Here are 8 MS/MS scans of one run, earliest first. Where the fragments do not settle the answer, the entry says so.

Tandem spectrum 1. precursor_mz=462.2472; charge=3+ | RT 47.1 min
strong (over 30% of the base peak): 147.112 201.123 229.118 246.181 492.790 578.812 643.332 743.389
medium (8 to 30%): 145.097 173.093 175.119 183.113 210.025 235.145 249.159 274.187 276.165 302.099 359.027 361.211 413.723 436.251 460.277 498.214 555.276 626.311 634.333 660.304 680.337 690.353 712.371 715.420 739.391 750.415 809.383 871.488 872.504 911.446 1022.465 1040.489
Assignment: VEGDLKGPEVDVK (confidence 99%)
Backbone bonds with an ion: 9 of 12
Taxon: Cricetulus griseus
Stretches of unproven order: G3-D4, G7-E9
Fragment matches:
- 201.123: a2
- 743.389: y7
- 246.181: y2
- 147.112: y1
- 643.332: y12^2
- 578.812: y11^2
- 492.790: y9^2
- 229.118: b2
- 634.333: y12-H2O^2
- 871.488: y8
- 302.099: EGD internal
- 460.277: y4
- 436.251: y8^2
- 361.211: y3

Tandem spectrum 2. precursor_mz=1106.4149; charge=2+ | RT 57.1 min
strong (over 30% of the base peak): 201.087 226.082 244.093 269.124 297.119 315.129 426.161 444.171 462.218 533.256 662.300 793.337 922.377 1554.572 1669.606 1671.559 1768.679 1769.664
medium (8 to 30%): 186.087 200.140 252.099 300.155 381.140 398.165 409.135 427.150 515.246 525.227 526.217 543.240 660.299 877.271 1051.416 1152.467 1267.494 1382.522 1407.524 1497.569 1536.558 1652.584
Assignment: ENAEVDGDDDTEEMEAKAED (confidence 99%)
Backbone bonds with an ion: 14 of 19
Taxon: Cricetulus griseus
Stretches of unproven order: E1-N2, G7-D8, K17-D20
Fragment matches:
- 1669.606: y15
- 297.119: b3-H2O
- 444.171: b4
- 426.161: b4-H2O
- 1554.572: y14
- 315.129: b3
- 201.087: AE internal
- 462.218: y4
- 533.256: y5
- 244.093: b2
- 1768.679: y16
- 226.082: b2-H2O
- 662.300: y6
- 793.337: y7
- 922.377: y8
- 427.150: b4-NH3
- 1536.558: y14-H2O
- 543.240: b5
- 1382.522: y12
- 525.227: b5-H2O
- 300.155: AEV internal
- 1051.416: y9
- 200.140: AK internal
- 526.217: b5-NH3
- 1652.584: y15-NH3
- 1152.467: y10
- 515.246: y5-H2O
- 1267.494: y11
- 186.087: NA internal

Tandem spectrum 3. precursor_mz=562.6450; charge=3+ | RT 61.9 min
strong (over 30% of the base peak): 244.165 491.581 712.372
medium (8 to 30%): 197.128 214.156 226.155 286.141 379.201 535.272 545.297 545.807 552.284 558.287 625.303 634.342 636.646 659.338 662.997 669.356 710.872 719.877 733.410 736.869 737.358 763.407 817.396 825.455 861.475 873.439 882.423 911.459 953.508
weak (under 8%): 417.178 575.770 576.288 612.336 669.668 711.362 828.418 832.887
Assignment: RPNSGSLIQVVTTEGK (confidence 90%)
Backbone bonds with an ion: 5 of 15
Taxon: Cricetulus griseus
Stretches of unproven order: R1-L7, T12-K16
Fragment matches:
- 712.372: b7
- 634.342: y6
- 825.455: b8
- 861.475: y8
- 733.410: y7
- 535.272: y5
- 953.508: b9

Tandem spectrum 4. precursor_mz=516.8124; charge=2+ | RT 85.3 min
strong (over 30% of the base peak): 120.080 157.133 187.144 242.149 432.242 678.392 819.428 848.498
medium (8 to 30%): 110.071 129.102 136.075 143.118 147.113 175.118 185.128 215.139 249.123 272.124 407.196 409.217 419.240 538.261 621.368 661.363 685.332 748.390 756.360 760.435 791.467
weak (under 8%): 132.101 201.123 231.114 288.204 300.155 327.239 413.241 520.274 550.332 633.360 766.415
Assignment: AIGIGAYLVR (confidence 70%); else ALGIGAYLVR (confidence 30%)
The I/L forms fit the peaks equally well.
Fragment matches under the best match:
- 848.498: y8
- 157.133: a2
- 678.392: y6
- 242.149: b3
- 661.363: y6-NH3
- 185.128: b2
- 175.118: y1
- 136.075: immonium Y
- 621.368: y5
- 550.332: y4
Probably co-isolated: TLADIIMEK [z=2] - y1 147.113, b2 215.139, y3 407.196, y5 633.360, y6 748.390, y7 819.428

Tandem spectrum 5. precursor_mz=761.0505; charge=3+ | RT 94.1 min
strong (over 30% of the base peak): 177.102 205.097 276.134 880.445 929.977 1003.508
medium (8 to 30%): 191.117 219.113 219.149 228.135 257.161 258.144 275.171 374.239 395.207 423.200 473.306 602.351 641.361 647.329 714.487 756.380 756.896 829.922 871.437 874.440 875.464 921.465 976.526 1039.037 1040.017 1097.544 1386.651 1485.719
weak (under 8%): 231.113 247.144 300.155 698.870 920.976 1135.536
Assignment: GFAFVTFDDHDTVDKIVVQK (confidence 99%)
Backbone bonds with an ion: 12 of 19
Stretches of unproven order: G1-F2, H10-D14, K15-I16, Q19-K20
Fragment matches:
- 177.102: a2
- 880.445: y15^2
- 205.097: b2
- 276.134: b3
- 929.977: y16^2
- 1003.508: y17^2
- 1039.037: y18^2
- 829.922: y14^2
- 374.239: y3
- 191.117: FA-CO internal
- 258.144: y2-NH3
- 219.113: FA internal
- 275.171: y2
- 219.149: FV-CO internal
- 473.306: y4
- 395.207: a4
- 423.200: b4
- 756.380: y13^2
- 257.161: y2-H2O
- 641.361: y11^2
- 921.465: y16-NH3^2
- 714.487: y6
- 871.437: y15-H2O^2
- 228.135: VQ internal
- 920.976: y16-H2O^2
- 247.144: FV internal
- 698.870: y12^2

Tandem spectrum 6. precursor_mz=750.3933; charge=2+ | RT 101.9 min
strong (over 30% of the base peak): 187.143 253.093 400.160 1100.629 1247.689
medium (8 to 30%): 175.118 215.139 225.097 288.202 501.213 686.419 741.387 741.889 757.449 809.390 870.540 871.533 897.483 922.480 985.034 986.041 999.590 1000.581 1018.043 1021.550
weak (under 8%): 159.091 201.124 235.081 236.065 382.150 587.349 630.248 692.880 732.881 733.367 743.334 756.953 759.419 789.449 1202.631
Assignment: DHFTELAVEAVLR (confidence 99%)
Backbone bonds with an ion: 10 of 12
Taxon: Cricetulus griseus
Stretches of unproven order: E9-V11
Fragment matches:
- 253.093: b2
- 1100.629: y10
- 1247.689: y11
- 400.160: b3
- 757.449: y7
- 999.590: y9
- 870.540: y8
- 288.202: y2
- 741.889: parent-NH3^2
- 225.097: a2
- 741.387: parent-H2O^2
- 686.419: y6
- 175.118: y1
- 501.213: b4
- 743.334: b6
- 587.349: y5
- 382.150: b3-H2O
- 630.248: b5
- 235.081: b2-H2O
- 692.880: y12^2

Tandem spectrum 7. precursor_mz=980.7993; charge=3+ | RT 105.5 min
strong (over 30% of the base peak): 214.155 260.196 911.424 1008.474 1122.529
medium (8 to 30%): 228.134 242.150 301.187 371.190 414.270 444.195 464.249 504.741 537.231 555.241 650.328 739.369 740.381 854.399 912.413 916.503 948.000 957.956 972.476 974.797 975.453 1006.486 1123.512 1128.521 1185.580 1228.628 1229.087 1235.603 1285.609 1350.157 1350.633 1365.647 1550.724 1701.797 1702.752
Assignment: QLENSLNEFGEKWELNPGDGAFYGPK at M+1 (confidence 90%)
Backbone bonds with an ion: 12 of 25
Stretches of unproven order: Q1-L2, N4-E8, F9-K12, W13-E14, G20-F22, G24-K26
Fragment matches:
- 1008.474: y10
- 911.424: y9
- 214.155: a2
- 1122.529: y11
- 974.797: parent-NH3^3
- 504.741: y10^2
- 739.369: y7
- 1235.603: y12
- 228.134: LN internal
- 242.150: b2
- 555.241: b5-NH3
- 301.187: y3
- 854.399: y8
- 464.249: y4
- 957.956: b16-NH3^2
- 1006.486: y18^2
- 1550.724: y14
- 371.190: b3

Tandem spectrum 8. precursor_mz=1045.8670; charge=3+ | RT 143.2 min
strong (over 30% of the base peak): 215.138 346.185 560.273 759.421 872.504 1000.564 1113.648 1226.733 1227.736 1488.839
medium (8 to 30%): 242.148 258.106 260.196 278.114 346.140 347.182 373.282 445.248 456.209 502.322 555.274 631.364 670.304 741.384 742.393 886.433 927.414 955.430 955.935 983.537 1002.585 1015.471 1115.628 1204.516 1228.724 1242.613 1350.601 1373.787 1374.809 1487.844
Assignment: TLMVDPTQEVQENYNFLLQLQEELLK (confidence 99%)
Backbone bonds with an ion: 15 of 25
Stretches of unproven order: T1-L2, M3-V4, P6-Q8, V10-Y14, N15-F16, L25-K26
Fragment matches:
- 1113.648: y9
- 215.138: b2
- 1000.564: y8
- 872.504: y7
- 1227.736: y10 iso1
- 1226.733: y10
- 759.421: y6
- 1488.839: y12 iso1
- 560.273: b5
- 1487.844: y12
- 445.248: b4
- 631.364: y5
- 983.537: y8-NH3
- 502.322: y4
- 1015.471: b9
- 555.274: PTQEV internal
- 260.196: y2
- 456.209: PTQE internal
- 346.140: MVD internal
- 278.114: NY internal
- 886.433: b8
- 258.106: QE internal
- 742.393: y6-NH3
- 373.282: y3
- 242.148: LQ internal

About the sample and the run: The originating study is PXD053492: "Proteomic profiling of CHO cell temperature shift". The sample was prepared from Cricetulus griseus. Sample conditions: strain: CHO-K1 (monoclonal antibody producing); material: cells; medium: SFM-II; treatment: temperature shift to 31 °C. The enzyme used for digestion was trypsin. How were the spectra acquired? On Orbitrap Eclipse, using HCD.